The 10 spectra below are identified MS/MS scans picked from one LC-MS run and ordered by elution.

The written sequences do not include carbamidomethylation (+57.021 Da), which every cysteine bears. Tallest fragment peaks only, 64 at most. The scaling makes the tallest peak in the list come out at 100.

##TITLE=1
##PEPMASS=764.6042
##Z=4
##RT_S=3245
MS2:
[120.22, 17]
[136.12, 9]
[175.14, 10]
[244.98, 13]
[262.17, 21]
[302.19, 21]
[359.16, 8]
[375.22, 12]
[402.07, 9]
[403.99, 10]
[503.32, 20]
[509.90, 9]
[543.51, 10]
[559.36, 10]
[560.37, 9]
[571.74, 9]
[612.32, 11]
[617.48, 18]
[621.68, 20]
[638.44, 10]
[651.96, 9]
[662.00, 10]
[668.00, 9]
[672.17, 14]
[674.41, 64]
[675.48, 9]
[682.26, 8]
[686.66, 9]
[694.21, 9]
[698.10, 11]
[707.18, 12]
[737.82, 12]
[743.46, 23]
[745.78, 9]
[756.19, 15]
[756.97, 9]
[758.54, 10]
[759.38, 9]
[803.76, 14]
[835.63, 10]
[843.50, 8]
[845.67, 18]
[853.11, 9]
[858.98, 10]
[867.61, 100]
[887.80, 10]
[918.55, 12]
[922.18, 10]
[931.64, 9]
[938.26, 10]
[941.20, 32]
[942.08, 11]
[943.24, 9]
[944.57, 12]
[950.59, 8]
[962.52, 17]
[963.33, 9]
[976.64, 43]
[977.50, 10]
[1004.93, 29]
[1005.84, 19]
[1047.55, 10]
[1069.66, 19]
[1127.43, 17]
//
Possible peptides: {"FRGEMTILDGRGGGGGGDFAGEDEGGGQISR": "99%"}
Molecular formula: C125H195N41O47S; Observed mass: 3054.388 Da; Order not shown by the fragments: F1-I7, L8-D18
What each peak is:
| m/z | ion |
|---|---|
| 120.22 | imm F |
| 175.14 | y1 |
| 262.17 | y2 |
| 375.22 | y3 |
| 503.32 | y4 |
| 617.48 | y6 |
| 662.00 | y13^2+ |
| 674.41 | y7 |
| 675.48 | y7 isotope |
| 835.63 | b7 |
| 867.61 | b18^2+ |
| 918.55 | y9 |
| 941.20 | b19^2+ |
| 976.64 | b20^2+ |
| 1004.93 | b21^2+ |
| 1047.55 | y10 |
| 1069.66 | b22^2+ |
| 1127.43 | b23^2+ |

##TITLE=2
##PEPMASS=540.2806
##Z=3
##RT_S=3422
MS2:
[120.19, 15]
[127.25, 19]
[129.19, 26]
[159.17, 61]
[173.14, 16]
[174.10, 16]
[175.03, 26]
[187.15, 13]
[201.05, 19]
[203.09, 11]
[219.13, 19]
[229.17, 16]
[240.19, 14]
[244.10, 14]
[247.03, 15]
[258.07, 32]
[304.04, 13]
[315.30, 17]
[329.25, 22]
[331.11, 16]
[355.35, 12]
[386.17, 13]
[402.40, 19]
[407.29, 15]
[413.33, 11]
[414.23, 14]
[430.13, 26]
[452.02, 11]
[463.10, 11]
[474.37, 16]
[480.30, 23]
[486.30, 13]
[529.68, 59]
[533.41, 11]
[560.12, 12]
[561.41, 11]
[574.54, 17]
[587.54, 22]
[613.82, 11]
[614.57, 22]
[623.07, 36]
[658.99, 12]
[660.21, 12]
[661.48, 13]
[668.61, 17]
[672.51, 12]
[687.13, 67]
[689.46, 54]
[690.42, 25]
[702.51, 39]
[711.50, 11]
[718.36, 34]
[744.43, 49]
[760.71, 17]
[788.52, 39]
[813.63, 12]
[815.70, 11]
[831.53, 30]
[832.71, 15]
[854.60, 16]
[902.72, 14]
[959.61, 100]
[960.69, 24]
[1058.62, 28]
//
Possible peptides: {"MDGAWVGSIDIAQKK": "99%"}
Molecular formula: C71H115N19O22S; Observed mass: 1617.820 Da; Order not shown by the fragments: A12-K15
What each peak is:
| m/z | ion |
|---|---|
| 129.19 | y1-H2O |
| 159.17 | imm W |
| 219.13 | a2 |
| 229.17 | b2-H2O |
| 247.03 | b2 |
| 304.04 | b3 |
| 452.02 | y8^2+ |
| 474.37 | y4 |
| 480.30 | y9^2+ |
| 529.68 | y10^2+ |
| 561.41 | b5 |
| 587.54 | y5 |
| 623.07 | y11^2+ |
| 660.21 | b6 |
| 687.13 | y13^2+ |
| 702.51 | y6 |
| 744.43 | y14^2+ |
| 815.70 | y7 |
| 902.72 | y8 |
| 959.61 | y9 |
| 960.69 | y9 isotope |
| 1058.62 | y10 |

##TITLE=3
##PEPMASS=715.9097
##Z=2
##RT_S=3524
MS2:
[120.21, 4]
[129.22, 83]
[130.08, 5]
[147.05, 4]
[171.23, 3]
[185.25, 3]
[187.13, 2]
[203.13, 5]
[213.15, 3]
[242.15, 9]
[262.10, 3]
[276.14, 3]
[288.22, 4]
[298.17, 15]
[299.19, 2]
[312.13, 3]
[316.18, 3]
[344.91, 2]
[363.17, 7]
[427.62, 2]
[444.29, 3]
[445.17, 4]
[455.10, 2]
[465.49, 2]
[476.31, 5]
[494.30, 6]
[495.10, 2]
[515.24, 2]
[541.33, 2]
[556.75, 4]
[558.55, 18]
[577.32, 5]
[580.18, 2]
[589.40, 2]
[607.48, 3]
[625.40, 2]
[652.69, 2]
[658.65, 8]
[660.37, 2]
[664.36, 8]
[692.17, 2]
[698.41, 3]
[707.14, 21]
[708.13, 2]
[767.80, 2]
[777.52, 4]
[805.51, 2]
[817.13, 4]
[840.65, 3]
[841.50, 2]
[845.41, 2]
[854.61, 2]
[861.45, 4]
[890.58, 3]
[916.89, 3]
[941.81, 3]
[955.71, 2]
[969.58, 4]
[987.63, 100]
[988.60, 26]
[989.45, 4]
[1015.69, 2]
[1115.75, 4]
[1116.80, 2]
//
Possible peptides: {"DSLKPILSTLSEK": "99%"}
Molecular formula: C63H111N15O22; Observed mass: 1429.805 Da; Order not shown by the fragments: none
What each peak is:
| m/z | ion |
|---|---|
| 129.22 | y1-H2O |
| 147.05 | y1 |
| 203.13 | b2 |
| 276.14 | y2 |
| 288.22 | a3 |
| 298.17 | b3-H2O |
| 316.18 | b3 |
| 363.17 | y3 |
| 444.29 | b4 |
| 476.31 | y4 |
| 494.30 | y9^2+ |
| 541.33 | b5 |
| 558.55 | y10^2+ |
| 577.32 | y5 |
| 658.65 | y12^2+ |
| 664.36 | y6 |
| 707.14 | precursor-H2O^2+ |
| 777.52 | y7 |
| 854.61 | b8 |
| 890.58 | y8 |
| 969.58 | y9-H2O |
| 987.63 | y9 |
| 988.60 | y9 isotope |
| 1115.75 | y10 |
| 1116.80 | y10 isotope |

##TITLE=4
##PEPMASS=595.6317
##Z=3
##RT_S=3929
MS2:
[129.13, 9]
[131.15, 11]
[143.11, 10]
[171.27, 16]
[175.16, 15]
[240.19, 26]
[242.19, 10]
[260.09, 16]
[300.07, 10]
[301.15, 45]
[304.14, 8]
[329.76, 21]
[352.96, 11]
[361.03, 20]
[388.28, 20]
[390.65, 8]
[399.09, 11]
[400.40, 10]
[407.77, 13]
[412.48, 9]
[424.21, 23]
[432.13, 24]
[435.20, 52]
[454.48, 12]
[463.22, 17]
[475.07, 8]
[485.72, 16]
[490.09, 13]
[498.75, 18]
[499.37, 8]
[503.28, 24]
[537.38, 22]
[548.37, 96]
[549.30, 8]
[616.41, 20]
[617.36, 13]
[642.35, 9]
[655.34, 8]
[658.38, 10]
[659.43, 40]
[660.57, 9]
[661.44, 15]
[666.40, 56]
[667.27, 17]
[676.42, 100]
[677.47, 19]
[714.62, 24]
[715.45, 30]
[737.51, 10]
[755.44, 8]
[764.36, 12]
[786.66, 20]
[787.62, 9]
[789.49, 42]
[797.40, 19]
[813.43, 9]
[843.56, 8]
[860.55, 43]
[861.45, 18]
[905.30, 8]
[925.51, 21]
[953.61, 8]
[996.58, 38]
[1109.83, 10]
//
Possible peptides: {"NTHALEMQALQIMER": "99%"}
Molecular formula: C74H125N23O24S2; Observed mass: 1783.873 Da; Order not shown by the fragments: N1-A4
What each peak is:
| m/z | ion |
|---|---|
| 175.16 | y1 |
| 304.14 | y2 |
| 424.21 | b4 |
| 435.20 | y3 |
| 454.48 | b8-H2O^2+ |
| 463.22 | b8^2+ |
| 498.75 | b9^2+ |
| 537.38 | b5 |
| 548.37 | y4 |
| 549.30 | y4 isotope |
| 658.38 | y5-H2O |
| 659.43 | y5-NH3 |
| 660.57 | y5-NH3 isotope |
| 666.40 | b6 |
| 667.27 | b6 isotope |
| 676.42 | y5 |
| 677.47 | y5 isotope |
| 789.49 | y6 |
| 797.40 | b7 |
| 843.56 | y7-NH3 |
| 860.55 | y7 |
| 861.45 | y7 isotope |
| 925.51 | b8 |
| 996.58 | b9 |

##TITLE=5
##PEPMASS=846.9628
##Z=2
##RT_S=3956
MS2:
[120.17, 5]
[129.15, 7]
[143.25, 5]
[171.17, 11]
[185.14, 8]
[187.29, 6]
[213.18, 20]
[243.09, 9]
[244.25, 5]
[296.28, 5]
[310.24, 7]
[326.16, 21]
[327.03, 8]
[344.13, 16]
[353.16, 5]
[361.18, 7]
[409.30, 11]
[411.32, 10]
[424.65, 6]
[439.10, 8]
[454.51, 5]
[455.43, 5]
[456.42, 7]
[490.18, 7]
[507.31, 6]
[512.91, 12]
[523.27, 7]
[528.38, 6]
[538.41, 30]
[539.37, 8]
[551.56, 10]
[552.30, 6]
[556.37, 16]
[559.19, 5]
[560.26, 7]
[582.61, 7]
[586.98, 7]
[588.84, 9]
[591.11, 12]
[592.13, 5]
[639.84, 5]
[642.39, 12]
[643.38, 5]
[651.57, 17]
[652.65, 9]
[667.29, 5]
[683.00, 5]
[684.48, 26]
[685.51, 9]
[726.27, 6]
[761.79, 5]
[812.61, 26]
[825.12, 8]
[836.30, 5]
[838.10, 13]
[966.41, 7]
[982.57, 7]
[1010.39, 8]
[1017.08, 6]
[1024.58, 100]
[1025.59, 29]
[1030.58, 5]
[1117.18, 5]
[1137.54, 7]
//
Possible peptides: {"LVIETIPDQPPEVSR": "99%"}
Molecular formula: C75H125N19O25; Observed mass: 1691.911 Da; Order not shown by the fragments: L1-V2, E4-T5, P7-D8, V13-R15
What each peak is:
| m/z | ion |
|---|---|
| 185.14 | a2 |
| 213.18 | b2 |
| 326.16 | b3 |
| 361.18 | y3 |
| 490.18 | y4 |
| 512.91 | y9^2+ |
| 528.38 | a5 |
| 538.41 | b5-H2O |
| 556.37 | b5 |
| 651.57 | b6-H2O |
| 652.65 | b6-H2O isotope |
| 667.29 | y6-NH3 |
| 684.48 | y6 |
| 685.51 | y6 isotope |
| 812.61 | y7 |
| 838.10 | precursor-H2O^2+ |
| 1024.58 | y9 |
| 1025.59 | y9 isotope |
| 1137.54 | y10 |

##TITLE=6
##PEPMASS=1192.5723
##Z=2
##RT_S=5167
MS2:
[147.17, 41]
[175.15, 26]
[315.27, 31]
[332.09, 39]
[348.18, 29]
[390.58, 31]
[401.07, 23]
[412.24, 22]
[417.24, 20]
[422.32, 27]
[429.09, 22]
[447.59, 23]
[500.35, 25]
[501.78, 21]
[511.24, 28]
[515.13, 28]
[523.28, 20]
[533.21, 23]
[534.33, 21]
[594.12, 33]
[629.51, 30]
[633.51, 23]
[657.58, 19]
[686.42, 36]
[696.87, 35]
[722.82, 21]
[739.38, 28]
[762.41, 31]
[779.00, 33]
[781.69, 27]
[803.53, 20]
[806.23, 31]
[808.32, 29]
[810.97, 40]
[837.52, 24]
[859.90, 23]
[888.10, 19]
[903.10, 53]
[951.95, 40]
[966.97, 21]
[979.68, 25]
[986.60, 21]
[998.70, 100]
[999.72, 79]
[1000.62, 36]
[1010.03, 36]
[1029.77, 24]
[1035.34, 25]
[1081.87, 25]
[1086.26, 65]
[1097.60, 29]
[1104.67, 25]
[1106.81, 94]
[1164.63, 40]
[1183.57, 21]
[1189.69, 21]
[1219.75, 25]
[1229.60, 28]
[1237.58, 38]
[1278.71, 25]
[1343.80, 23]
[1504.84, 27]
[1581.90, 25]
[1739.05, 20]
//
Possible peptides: {"NVLGMMPHPENFVDGLVGGTDGK": "99%"}
Molecular formula: C103H162N28O33S2; Observed mass: 2383.130 Da; Order not shown by the fragments: N1-V2, G4-M5, P7-H8, P9-E10, F12-D14, G15-L16, V17-G22
What each peak is:
| m/z | ion |
|---|---|
| 147.17 | y1 |
| 500.35 | y11-H2O^2+ |
| 515.13 | b5 |
| 629.51 | b6-NH3 |
| 633.51 | y7 |
| 803.53 | y9 |
| 1029.77 | y20^2+ |
| 1086.26 | y21^2+ |
| 1106.81 | b10 |
| 1164.63 | y12 |
| 1183.57 | precursor-H2O^2+ |
| 1278.71 | y13 |
| 1504.84 | y15 |
| 1581.90 | b14 |
| 1739.05 | y17 |

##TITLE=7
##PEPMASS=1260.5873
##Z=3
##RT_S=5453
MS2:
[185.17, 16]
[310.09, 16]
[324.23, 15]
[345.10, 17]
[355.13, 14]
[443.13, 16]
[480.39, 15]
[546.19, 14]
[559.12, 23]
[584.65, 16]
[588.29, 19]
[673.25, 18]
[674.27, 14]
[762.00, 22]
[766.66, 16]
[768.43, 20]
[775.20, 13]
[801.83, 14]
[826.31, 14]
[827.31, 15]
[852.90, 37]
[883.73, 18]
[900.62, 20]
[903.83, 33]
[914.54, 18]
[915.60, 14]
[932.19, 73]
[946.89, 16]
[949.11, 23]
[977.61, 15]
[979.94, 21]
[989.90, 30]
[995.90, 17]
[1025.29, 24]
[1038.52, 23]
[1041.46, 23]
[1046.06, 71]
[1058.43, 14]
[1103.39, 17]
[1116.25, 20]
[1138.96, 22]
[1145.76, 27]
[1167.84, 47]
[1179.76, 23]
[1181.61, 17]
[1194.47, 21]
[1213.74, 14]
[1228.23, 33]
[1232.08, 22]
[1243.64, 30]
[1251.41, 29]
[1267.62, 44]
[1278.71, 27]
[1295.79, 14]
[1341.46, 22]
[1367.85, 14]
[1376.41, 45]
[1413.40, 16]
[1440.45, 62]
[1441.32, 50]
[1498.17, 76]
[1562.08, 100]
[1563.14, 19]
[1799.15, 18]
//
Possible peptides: {"LAECLAGADGAAFAEGWNLGPADEDCRPVSYLVER": "90%"}
Molecular formula: C163H247N45O55S2; Observed mass: 3778.740 Da; Order not shown by the fragments: L1-A2, E3-A6, G7-A8, G10-A11, A12-G16, W17-L19, P21-D23, C26-R35
What each peak is:
| m/z | ion |
|---|---|
| 185.17 | b2 |
| 762.00 | y12^2+ |
| 768.43 | b8-H2O |
| 903.83 | y15^2+ |
| 932.19 | y16^2+ |
| 1138.96 | y19^2+ |
| 1194.47 | b24^2+ |
| 1251.41 | b25^2+ |
| 1278.71 | y10 |
| 1376.41 | y24^2+ |
| 1440.45 | y26^2+ |
| 1498.17 | y27^2+ |
| 1562.08 | y29^2+ |

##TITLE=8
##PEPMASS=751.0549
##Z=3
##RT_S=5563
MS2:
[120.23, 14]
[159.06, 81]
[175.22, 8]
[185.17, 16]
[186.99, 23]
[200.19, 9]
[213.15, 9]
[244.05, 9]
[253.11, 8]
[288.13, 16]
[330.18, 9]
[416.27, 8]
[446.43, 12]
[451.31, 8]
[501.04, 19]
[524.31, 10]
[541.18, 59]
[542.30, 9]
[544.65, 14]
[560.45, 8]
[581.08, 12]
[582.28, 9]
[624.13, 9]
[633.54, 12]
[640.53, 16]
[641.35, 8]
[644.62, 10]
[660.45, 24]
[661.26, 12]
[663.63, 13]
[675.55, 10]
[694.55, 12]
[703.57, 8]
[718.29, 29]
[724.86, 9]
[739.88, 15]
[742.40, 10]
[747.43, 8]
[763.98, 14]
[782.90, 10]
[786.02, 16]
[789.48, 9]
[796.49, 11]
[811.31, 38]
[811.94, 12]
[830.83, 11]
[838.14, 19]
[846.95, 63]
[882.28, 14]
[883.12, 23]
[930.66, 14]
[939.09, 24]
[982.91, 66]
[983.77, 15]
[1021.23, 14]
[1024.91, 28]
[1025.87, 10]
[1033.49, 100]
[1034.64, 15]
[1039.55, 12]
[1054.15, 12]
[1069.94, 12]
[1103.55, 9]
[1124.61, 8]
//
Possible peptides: {"SVTSNAAWDRLFNETIASLR": "99%"}
Molecular formula: C98H155N29O32; Observed mass: 2250.143 Da; Order not shown by the fragments: S1-V2, T3-N5, D9-R10, L11-N13, T15-I16, A17-L19
What each peak is:
| m/z | ion |
|---|---|
| 120.23 | imm F |
| 159.06 | imm W |
| 175.22 | y1 |
| 186.99 | b2 |
| 288.13 | y2 or b3 |
| 446.43 | y4 |
| 541.18 | y13^3+ |
| 544.65 | b10^2+ |
| 660.45 | y6 or y11^2+ |
| 718.29 | y12^2+ |
| 789.48 | y7 |
| 796.49 | b14^2+ |
| 811.31 | y13^2+ |
| 882.28 | y15^2+ |
| 939.09 | b17^2+ or y16^2+ |
| 982.91 | y17^2+ or b18^2+ |
| 1033.49 | y18^2+ |

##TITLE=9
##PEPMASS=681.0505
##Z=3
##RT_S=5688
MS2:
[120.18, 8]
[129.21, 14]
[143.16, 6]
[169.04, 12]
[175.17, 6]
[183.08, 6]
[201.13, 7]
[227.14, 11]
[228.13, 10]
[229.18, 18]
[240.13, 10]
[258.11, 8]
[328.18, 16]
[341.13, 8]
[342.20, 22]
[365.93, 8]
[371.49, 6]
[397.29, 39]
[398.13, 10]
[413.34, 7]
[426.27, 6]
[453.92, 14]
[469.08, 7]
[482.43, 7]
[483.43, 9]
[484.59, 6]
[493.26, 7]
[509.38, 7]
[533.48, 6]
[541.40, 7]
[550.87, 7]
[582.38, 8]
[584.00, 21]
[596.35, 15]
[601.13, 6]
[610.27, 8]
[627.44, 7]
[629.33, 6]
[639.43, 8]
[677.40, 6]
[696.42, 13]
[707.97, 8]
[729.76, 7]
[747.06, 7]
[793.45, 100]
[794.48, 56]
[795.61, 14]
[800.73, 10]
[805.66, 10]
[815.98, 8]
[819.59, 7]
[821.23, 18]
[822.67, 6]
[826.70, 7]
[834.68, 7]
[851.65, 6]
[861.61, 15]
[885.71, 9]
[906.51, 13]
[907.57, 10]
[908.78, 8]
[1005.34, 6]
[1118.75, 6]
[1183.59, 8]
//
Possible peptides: {"IDIVVSPAIGGIIPGYETAR": "99%"}
Molecular formula: C93H153N23O28; Observed mass: 2040.130 Da; Order not shown by the fragments: I1-D2, V4-S6, P7-G10, G11-I12, Y16-A19
What each peak is:
| m/z | ion |
|---|---|
| 175.17 | y1 |
| 201.13 | a2 |
| 229.18 | b2 |
| 342.20 | b3 |
| 397.29 | y7^2+ |
| 413.34 | a4 |
| 453.92 | y8^2+ |
| 483.43 | b10^2+ |
| 627.44 | b6 |
| 639.43 | y5 |
| 696.42 | y6 |
| 707.97 | y14^2+ |
| 793.45 | y7 |
| 794.48 | y7 isotope |
| 906.51 | y8 |

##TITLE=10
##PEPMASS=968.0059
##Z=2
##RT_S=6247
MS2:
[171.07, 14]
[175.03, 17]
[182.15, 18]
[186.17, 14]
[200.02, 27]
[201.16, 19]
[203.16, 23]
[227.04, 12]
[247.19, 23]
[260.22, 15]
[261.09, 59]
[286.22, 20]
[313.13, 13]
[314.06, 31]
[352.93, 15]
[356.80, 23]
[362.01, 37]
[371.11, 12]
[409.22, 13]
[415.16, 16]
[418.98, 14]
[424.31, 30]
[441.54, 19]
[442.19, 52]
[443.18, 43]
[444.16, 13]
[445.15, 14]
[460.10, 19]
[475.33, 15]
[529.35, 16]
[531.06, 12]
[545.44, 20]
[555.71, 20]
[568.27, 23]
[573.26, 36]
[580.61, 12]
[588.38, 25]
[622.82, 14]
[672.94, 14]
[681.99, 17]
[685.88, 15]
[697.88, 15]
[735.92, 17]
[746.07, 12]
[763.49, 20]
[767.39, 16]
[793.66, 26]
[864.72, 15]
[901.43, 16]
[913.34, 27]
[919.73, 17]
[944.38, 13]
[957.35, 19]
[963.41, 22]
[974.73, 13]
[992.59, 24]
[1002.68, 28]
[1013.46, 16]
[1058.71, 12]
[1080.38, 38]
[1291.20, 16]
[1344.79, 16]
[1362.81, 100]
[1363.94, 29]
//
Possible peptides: {"QAMELPSWTGVFLIGGTK": "90%"}
Molecular formula: C89H139N21O25S; Observed mass: 1933.997 Da; Order not shown by the fragments: Q1-A2, M3-E4, P6-W8, T9-F12, G15-K18
What each peak is:
| m/z | ion |
|---|---|
| 182.15 | b2-H2O |
| 200.02 | b2 |
| 313.13 | b3-H2O |
| 314.06 | b3-NH3 |
| 362.01 | y4 |
| 442.19 | b4-H2O |
| 460.10 | b4 |
| 475.33 | y5 |
| 573.26 | b5 |
| 588.38 | y6 |
| 681.99 | y13^2+ |
| 992.59 | y10 |
| 1362.81 | y13 |
| 1363.94 | y13 isotope |

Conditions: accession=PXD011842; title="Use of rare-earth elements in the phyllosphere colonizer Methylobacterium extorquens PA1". The sample originates from Methylorubrum extorquens PA1. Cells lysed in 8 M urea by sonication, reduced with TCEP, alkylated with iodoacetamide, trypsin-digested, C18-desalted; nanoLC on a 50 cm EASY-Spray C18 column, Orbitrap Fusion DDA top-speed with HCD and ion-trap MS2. Experimental condition: strain: PA1; material: bacterial cells. Protease used: trypsin. The fragmentation method was HCD, and the measurements were made on Orbitrap Fusion. Fragment m/z values are accurate only to about 0.5.